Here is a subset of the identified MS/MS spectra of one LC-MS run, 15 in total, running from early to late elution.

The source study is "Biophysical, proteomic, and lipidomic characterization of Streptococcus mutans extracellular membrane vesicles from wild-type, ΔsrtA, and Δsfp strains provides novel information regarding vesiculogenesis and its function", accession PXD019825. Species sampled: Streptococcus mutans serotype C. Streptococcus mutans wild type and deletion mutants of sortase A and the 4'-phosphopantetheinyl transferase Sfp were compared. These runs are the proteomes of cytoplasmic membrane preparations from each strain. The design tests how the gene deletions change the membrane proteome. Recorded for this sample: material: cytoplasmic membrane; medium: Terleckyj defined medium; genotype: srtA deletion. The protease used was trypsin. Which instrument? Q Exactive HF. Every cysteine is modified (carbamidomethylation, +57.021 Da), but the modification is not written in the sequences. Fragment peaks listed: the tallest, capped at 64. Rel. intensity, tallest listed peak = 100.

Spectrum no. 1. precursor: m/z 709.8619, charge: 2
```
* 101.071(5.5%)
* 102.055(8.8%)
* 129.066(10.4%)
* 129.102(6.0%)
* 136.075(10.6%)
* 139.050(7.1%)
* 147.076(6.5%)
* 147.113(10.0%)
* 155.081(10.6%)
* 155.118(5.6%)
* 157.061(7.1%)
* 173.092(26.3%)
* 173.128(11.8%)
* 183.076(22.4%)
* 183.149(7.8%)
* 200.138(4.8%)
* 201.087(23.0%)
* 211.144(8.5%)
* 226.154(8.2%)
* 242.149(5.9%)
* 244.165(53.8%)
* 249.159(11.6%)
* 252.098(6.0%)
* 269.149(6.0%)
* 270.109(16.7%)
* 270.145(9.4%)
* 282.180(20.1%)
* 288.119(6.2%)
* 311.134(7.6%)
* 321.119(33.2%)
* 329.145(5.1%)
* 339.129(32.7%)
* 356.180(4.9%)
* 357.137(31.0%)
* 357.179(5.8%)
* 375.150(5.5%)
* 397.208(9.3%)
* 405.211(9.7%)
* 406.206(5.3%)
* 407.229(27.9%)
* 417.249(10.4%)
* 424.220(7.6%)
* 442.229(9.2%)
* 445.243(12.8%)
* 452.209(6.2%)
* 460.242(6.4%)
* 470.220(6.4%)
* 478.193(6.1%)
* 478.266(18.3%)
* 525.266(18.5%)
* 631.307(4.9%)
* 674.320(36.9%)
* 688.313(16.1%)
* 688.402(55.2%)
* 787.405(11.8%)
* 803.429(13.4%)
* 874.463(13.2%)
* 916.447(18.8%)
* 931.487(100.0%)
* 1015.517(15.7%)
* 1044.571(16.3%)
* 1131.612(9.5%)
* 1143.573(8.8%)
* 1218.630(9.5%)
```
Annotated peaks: internal GA-CO 101.071; a1 102.055; internal GA 129.066; y1-H2O 129.102; imm. Y 136.075; y1 147.113; a2 173.092; b2-H2O 183.076; internal PI-CO 183.149; b2 201.087; internal PI 211.144; y2-H2O 226.154; internal IGA 242.149; y2 244.165; b3-H2O 270.109; internal PIA 282.180; b3 288.119; b4-H2O 357.137; internal IGAD 357.179; b4 375.150; internal ADPI 397.208; y3 407.229; internal PIAY 445.243; b5-H2O 470.220; y4 478.266; y6 688.402; y7 803.429; y8 874.463; y9 931.487; y10 1044.571; y11 1131.612; y12 1218.630
Best hit: EASSIGADPIAYPK
Confidence in the match: 0.99
Backbone bonds with an ion: 11 of 13
From protein: Uncharacterized protein (SMU_501, Q8DVI7)
Likely also present: YIQVEIPSGSGNR (2+, m/z 710.36): b3 405.211; y7 674.320; y8 787.405; y9 916.447; y10 1015.517; y11 1143.573

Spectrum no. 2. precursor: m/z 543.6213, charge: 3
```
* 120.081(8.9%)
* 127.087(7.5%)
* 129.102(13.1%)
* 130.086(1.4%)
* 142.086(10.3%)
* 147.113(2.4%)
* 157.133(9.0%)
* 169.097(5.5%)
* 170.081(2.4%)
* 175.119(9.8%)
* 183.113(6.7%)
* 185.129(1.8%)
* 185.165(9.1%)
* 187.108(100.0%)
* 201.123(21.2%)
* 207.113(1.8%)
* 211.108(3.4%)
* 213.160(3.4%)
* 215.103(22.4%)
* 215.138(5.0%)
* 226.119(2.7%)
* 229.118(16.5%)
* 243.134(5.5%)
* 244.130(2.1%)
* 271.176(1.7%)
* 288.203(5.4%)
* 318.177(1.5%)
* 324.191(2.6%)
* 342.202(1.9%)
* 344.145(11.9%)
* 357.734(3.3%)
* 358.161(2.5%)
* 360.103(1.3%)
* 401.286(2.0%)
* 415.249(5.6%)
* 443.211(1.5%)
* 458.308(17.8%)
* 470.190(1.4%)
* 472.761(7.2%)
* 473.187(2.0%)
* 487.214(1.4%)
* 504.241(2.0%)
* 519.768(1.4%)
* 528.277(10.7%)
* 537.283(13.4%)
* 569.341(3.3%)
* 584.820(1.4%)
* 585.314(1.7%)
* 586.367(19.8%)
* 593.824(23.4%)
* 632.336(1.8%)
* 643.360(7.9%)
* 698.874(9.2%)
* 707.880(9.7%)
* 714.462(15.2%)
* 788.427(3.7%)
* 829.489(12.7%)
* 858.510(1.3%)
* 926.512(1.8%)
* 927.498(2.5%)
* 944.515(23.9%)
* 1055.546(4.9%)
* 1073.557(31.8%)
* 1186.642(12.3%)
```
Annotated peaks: y1 175.119; internal VI-CO 185.165; a2 187.108; internal VE-CO 201.123; internal VE-H2O 211.108; internal VI 213.160; b2 215.103; internal IE-CO 215.138; internal VE 229.118; internal IE 243.134; internal DK 244.130; y2-NH3 271.176; y2 288.203; internal EVI-H2O 324.191; internal EVI 342.202; b3 344.145; y6++ 357.734; internal IED 358.161; internal EDD 360.103; y3 401.286; y7++ 415.249; b4 443.211; y4 458.308; y8++ 472.761; internal IEDD 473.187; internal DDKQ 487.214; y9-H2O++ 528.277; y9++ 537.283; y5-NH3 569.341; y10-H2O++ 584.820; y10-NH3++ 585.314; y5 586.367; y10++ 593.824; y11++ 643.360; y12-H2O++ 698.874; y12++ 707.880; y6 714.462; y7 829.489; y8-H2O 926.512; y8-NH3 927.498; y8 944.515; y9-H2O 1055.546; y9 1073.557; y10 1186.642
Best hit: DVEVIEDDKQGIIR
Confidence in the match: 0.99
Backbone bonds with an ion: 12 of 13
From protein: Small ribosomal subunit protein uS8 (rpsH, Q8DS27)
Likely also present: AINSGDIKDLNELGVKADGNK (4+, m/z 543.54): y1 147.113; b2 185.129; y3 318.177; y5 504.241; y6 632.336; y8 788.427

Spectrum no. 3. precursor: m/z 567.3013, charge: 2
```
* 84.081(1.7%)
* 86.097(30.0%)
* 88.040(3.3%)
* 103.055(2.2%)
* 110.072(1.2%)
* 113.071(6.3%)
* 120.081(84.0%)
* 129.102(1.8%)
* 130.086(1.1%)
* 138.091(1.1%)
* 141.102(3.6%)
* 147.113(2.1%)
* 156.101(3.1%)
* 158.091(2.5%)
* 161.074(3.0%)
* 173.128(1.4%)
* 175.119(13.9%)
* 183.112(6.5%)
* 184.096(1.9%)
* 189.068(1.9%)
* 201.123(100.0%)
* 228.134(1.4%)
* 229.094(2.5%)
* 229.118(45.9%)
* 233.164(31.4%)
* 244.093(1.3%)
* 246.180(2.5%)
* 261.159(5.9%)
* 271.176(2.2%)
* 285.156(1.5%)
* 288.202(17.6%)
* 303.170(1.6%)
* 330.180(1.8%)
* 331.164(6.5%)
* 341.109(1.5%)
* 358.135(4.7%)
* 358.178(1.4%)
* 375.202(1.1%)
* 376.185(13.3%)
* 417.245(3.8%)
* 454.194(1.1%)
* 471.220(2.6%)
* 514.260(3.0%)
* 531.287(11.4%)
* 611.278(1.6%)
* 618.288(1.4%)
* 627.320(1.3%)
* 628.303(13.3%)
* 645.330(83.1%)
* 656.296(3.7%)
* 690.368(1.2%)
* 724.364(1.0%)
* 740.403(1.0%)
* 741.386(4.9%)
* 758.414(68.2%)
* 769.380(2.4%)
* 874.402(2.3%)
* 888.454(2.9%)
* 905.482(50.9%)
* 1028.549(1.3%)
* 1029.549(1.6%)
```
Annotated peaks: imm. L/I 86.097; a1 88.040; imm. F 120.081; y1-NH3 158.091; y1 175.119; a2 201.123; internal IN 228.134; internal NN 229.094; b2 229.118; internal LF-CO 233.164; internal NE 244.093; internal LF 261.159; y2-NH3 271.176; y2 288.202; internal NNE 358.135; b3-H2O 358.178; internal FIN 375.202; b3 376.185; y3 417.245; internal INNE 471.220; y4-NH3 514.260; y4 531.287; y5-H2O 627.320; y5-NH3 628.303; y5 645.330; y6-H2O 740.403; y6-NH3 741.386; y6 758.414; y7-NH3 888.454; y7 905.482
Best hit: DLFINNEIR
Confidence in the match: 0.99
Backbone bonds with an ion: 7 of 8
From protein: Translation initiation factor IF-3 (infC, Q8DV22)

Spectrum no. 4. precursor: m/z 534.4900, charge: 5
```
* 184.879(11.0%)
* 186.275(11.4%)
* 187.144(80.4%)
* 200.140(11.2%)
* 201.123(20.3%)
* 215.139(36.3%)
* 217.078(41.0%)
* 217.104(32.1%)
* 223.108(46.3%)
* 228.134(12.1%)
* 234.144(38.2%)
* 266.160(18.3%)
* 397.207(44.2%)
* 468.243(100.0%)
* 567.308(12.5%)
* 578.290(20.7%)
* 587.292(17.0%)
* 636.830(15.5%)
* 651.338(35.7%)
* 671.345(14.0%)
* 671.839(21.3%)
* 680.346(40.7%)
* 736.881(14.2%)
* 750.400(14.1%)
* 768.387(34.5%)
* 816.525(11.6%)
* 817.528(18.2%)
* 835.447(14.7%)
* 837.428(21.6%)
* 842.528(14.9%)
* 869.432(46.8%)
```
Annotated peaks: internal LT-CO 187.144; internal TV 201.123; internal LT 215.139; y2 234.144; b2 266.160; y3 397.207; y4 468.243; y5 567.308; b10-H2O++ 578.290; b10++ 587.292; b11++ 636.830; b12-H2O++ 671.345; b12-NH3++ 671.839; b12++ 680.346; b13++ 736.881; y7 768.387; b15-NH3++ 835.447; y8 869.432
Best hit: HKLYKDSEATVSLLTITSNVAYSK
Confidence in the match: 0.90
Backbone bonds with an ion: 11 of 23
From protein: Formate acetyltransferase (pfl, Q59934)

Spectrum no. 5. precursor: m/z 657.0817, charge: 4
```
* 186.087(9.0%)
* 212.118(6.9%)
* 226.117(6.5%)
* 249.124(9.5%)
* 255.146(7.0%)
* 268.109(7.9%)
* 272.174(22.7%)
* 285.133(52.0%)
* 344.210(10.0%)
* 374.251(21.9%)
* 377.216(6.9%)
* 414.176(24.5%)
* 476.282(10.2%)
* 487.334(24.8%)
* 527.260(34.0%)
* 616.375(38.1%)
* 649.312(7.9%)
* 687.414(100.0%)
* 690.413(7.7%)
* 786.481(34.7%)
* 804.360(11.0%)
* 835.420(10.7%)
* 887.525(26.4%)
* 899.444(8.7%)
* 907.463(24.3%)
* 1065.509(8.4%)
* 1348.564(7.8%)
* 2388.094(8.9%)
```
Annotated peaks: b2 285.133; y6++ 344.210; y3 374.251; b3 414.176; y4 487.334; b4 527.260; y5 616.375; y6 687.414; y7 786.481; y8 887.525
Best hit: FHELPKEFEYTEGMTVAEIAKR
Confidence in the match: 0.90
Backbone bonds with an ion: 9 of 21
From protein: Translation initiation factor IF-2 (infB, Q8DVP9)
Likely also present: VTDPIM(+15.99)ASTMGCTLVTTR (3+, m/z 657.32): y3 377.216; y4 476.282; y6 690.413; y8 907.463

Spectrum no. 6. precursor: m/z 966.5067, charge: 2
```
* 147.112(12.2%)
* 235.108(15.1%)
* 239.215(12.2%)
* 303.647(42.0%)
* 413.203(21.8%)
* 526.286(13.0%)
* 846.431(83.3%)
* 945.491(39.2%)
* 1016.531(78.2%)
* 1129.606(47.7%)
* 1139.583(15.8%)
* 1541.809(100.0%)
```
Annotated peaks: y1 147.112; a2 235.108; internal PDTV 413.203; internal PDTVI 526.286; y10 846.431; y11 945.491; y12 1016.531; y13 1129.606; y17 1541.809
Best hit: DFKPDTVIAVGGGSALDAAK
Confidence in the match: 0.90
Backbone bonds with an ion: 6 of 19
From protein: Aldehyde-alcohol dehydrogenase (adhE, A0AAX1K2M4)

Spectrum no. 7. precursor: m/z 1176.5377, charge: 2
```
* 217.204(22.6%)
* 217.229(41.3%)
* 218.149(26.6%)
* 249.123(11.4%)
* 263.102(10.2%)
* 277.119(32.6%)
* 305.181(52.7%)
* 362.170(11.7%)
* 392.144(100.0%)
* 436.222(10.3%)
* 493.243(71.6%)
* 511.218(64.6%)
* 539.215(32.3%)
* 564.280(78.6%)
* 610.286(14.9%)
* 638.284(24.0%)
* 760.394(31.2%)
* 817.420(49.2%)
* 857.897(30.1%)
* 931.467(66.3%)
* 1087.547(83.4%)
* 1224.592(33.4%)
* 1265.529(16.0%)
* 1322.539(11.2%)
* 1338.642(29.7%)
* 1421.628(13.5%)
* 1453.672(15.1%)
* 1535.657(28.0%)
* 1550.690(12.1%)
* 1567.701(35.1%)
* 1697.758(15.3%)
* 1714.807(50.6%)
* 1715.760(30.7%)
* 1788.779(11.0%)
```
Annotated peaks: y2 218.149; a2 249.123; internal DF 263.102; b2 277.119; y3 305.181; internal DFV 362.170; b3 392.144; y4 436.222; y5 493.243; a4 511.218; b4 539.215; y6 564.280; a5 610.286; b5 638.284; y8 760.394; y9 817.420; y17++ 857.897; y10 931.467; y12 1087.547; y13 1224.592; b10 1265.529; b11 1322.539; y14 1338.642; b12 1421.628; y15 1453.672; b13 1535.657; y16-NH3 1550.690; y16 1567.701; y17-NH3 1697.758; y17 1714.807; b16 1788.779
Best hit: FEDFVFNDNHGVNGPVAGMSAK
Confidence in the match: 0.99
Backbone bonds with an ion: 18 of 21
From protein: Aldehyde-alcohol dehydrogenase (adhE, A0AAX1K2M4)

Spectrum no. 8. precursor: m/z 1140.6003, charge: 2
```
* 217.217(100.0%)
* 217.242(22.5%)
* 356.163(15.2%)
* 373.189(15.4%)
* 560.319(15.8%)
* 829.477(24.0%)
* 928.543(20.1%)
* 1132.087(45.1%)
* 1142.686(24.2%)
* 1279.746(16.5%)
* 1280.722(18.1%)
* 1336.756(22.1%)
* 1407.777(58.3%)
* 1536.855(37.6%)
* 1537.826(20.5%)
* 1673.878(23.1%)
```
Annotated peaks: b3-NH3 356.163; b3 373.189; y5 560.319; y8 829.477; y9 928.543; precursor-NH3++ 1132.087; y11 1142.686; y12 1279.746; y13 1336.756; y15 1536.855; y16 1673.878
Best hit: QMIAYHEAGHTIVGLVLSNAR
Confidence in the match: 0.90
Backbone bonds with an ion: 9 of 20
From protein: ATP-dependent zinc metalloprotease FtsH (ftsH, A0AAX1K1F0)

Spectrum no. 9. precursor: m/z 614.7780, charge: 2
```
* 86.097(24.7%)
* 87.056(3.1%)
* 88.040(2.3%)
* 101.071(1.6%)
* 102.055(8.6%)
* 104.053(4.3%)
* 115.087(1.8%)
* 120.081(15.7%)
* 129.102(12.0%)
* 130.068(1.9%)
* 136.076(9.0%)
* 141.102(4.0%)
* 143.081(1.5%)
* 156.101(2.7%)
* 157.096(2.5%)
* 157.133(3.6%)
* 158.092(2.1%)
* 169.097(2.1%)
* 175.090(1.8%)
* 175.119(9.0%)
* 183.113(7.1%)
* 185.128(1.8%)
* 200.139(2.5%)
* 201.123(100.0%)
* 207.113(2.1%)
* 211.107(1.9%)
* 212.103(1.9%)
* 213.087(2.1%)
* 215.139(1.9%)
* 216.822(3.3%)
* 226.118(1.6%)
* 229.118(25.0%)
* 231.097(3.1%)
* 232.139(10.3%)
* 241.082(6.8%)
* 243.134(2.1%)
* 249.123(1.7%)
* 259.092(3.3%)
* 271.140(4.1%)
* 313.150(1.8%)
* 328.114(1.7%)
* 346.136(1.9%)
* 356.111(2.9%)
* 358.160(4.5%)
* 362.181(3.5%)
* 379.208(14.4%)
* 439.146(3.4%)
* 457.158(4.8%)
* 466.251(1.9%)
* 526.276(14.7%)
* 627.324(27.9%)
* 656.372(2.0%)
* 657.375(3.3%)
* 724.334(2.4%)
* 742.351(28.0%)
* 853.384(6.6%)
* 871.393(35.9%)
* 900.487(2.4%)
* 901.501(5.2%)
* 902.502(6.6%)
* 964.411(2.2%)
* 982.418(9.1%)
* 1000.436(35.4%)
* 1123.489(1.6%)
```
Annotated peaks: imm. L/I 86.097; a1 88.040; imm. E 102.055; imm. F 120.081; y1-NH3 158.092; y1 175.119; a2 201.123; b2-H2O 211.107; internal LE-CO 215.139; b2 229.118; internal EE-CO 231.097; y2 232.139; internal EE-H2O 241.082; internal LE 243.134; internal TF 249.123; internal EE 259.092; b3 358.160; y3-NH3 362.181; y3 379.208; y4 526.276; y5 627.324; y6-H2O 724.334; y6 742.351; y7-H2O 853.384; y7 871.393; y8-H2O 982.418; y8 1000.436
Best hit: DLEEDTFFGR
Confidence in the match: 0.99
Backbone bonds with an ion: 8 of 9
From protein: Acetolactate synthase AlsS (alsS, A0AAX1K318)

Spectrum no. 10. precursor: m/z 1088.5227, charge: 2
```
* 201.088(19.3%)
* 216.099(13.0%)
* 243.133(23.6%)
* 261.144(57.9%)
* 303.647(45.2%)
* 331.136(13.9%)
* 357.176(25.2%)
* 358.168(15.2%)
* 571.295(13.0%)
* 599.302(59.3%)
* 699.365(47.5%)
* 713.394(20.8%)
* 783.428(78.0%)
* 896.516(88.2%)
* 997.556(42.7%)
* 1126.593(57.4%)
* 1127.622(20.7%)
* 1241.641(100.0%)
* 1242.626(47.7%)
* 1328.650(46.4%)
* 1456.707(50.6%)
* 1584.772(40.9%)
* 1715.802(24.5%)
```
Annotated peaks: y2-H2O 243.133; y2 261.144; b7 783.428; b8 896.516; b9 997.556; b10 1126.593; b11 1241.641; b12 1328.650; b13 1456.707; b14 1584.772; b15 1715.802
Best hit: IVIRDGEITEDSQQMAELE
Confidence in the match: 0.99
Backbone bonds with an ion: 10 of 18
From protein: ABC transporter ATP-binding protein (IGS65_003820, A0AAX1K4E5)

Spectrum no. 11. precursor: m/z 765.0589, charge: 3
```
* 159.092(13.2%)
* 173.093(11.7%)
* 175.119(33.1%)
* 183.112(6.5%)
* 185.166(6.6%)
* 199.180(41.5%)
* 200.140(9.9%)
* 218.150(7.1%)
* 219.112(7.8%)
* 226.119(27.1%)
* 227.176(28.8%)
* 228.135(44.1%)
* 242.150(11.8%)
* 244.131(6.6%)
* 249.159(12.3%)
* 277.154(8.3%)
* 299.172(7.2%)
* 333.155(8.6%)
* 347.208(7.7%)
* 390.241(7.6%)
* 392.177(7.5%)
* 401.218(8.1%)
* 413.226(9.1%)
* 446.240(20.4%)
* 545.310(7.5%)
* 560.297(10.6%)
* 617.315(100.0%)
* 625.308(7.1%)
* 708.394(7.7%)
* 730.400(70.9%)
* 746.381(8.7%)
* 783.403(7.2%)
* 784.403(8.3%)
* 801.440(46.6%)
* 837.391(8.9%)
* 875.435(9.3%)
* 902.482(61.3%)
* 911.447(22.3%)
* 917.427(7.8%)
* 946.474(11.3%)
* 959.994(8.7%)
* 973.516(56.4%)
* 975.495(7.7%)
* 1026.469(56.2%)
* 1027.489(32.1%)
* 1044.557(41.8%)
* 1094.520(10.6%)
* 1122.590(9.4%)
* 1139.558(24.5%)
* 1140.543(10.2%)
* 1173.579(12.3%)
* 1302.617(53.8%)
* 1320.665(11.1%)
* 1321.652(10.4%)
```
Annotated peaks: internal AT 173.093; y1 175.119; a3 200.140; internal FA 219.112; b3 228.135; internal ALG 242.150; internal DK 244.131; internal GQF 333.155; y7++ 401.218; y3 413.226; b5 446.240; b6 545.310; y4 560.297; y5 617.315; b12++ 625.308; y6 730.400; y7-NH3 784.403; y7 801.440; y8 902.482; y18++ 959.994; b10 973.516; y10 1044.557; y11 1173.579; b13 1320.665
Best hit: GGIFAVDKGQFEAATALGFTHR
Confidence in the match: 0.99
Backbone bonds with an ion: 15 of 21
From protein: ABC transporter substrate-binding protein/permease (IGS65_006610, A0AAX1K1S9)

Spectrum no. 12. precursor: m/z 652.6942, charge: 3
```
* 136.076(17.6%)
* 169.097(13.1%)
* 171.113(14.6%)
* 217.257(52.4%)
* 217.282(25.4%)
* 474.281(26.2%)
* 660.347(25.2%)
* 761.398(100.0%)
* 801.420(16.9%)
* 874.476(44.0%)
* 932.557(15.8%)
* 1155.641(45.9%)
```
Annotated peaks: internal AP 169.097; b2 171.113; y3 474.281; y5 660.347; y6 761.398; b8 801.420; y7 874.476; y10 1155.641
Best hit: IGAVEM(+15.99)LAPALLTADLWR
Confidence in the match: 0.90
Backbone bonds with an ion: 6 of 17
From protein: Proline--tRNA ligase (proS, Q8DSJ9)

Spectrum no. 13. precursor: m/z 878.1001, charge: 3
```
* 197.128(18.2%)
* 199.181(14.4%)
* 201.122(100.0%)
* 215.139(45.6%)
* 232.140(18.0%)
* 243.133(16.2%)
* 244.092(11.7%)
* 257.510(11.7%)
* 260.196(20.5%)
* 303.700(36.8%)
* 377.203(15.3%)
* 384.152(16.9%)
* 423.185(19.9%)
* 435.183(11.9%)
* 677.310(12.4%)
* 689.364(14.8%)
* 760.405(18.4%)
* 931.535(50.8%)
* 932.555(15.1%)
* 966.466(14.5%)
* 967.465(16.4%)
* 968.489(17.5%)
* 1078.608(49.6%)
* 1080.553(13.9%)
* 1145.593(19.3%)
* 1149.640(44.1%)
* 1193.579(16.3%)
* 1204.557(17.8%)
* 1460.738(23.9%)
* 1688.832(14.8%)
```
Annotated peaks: b2 201.122; y2 260.196; y6 760.405; y16++ 966.466; y9 1145.593; y12 1460.738; y14 1688.832
Best hit: SLEGNTVENDLSDIQKEIEEELK
Confidence in the match: 0.90
Backbone bonds with an ion: 7 of 22
From protein: Extracellular solute-binding protein (IGS65_008825, A0AAX1K1Z1)
Likely also present: EIDTFAFALTGLVTEK (2+, m/z 877.96): b2 243.133; y3 377.203; b6 677.310; y9 931.535; y10 1078.608; y11 1149.640

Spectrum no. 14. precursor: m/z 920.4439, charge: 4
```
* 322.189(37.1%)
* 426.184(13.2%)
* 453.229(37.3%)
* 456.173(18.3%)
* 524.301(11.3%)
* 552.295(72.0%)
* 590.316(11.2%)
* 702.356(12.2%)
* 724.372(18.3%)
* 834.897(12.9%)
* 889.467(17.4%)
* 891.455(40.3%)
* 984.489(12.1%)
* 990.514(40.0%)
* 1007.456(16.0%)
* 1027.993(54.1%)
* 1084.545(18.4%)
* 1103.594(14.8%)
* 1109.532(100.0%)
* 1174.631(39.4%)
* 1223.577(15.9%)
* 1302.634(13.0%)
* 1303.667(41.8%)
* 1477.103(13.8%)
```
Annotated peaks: b3 322.189; b4 453.229; internal PQDD 456.173; a5 524.301; b5 552.295; y5 724.372; y13++ 834.897; y14++ 891.455; y15++ 984.489; b9 1007.456; y16++ 1027.993; y17++ 1109.532
Best hit: AHLMVPQDDINNLYSWLNNFQVLNDTYRER
Confidence in the match: 0.90
Backbone bonds with an ion: 10 of 29
From protein: phosphoenolpyruvate carboxykinase (ATP) (IGS65_001645, A0AAX1K3W5)

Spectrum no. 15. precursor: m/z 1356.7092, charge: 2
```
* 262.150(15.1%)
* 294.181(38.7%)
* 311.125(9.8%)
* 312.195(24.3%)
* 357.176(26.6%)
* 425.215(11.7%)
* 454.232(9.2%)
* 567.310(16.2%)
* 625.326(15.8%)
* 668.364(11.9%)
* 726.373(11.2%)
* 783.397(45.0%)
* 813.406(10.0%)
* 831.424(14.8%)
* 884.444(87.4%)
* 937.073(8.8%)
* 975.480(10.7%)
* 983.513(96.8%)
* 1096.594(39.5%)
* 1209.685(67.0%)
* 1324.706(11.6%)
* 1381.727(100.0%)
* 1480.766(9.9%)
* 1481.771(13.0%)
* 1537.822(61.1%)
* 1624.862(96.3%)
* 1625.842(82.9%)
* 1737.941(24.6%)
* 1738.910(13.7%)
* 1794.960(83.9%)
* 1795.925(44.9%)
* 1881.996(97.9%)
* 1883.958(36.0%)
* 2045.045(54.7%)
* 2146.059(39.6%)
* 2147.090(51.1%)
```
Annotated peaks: y2 262.150; b4 357.176; y3 425.215; b5 454.232; b6 567.310; y5 625.326; b7 668.364; y6 726.373; y7 783.397; b8-H2O 813.406; b8 831.424; y8 884.444; b10 975.480; y9 983.513; y10 1096.594; y11 1209.685; y12 1324.706; y13 1381.727; y15 1537.822; y16 1624.862; y17 1737.941; y18 1794.960; y19 1881.996; y20 2045.045
Best hit: LGADPLTYSGLSGVGDLIVTGTSIYSR
Confidence in the match: 0.99
Backbone bonds with an ion: 20 of 26
From protein: Glycerol-3-phosphate dehydrogenase [NAD(P)+] (gpsA, Q93D83)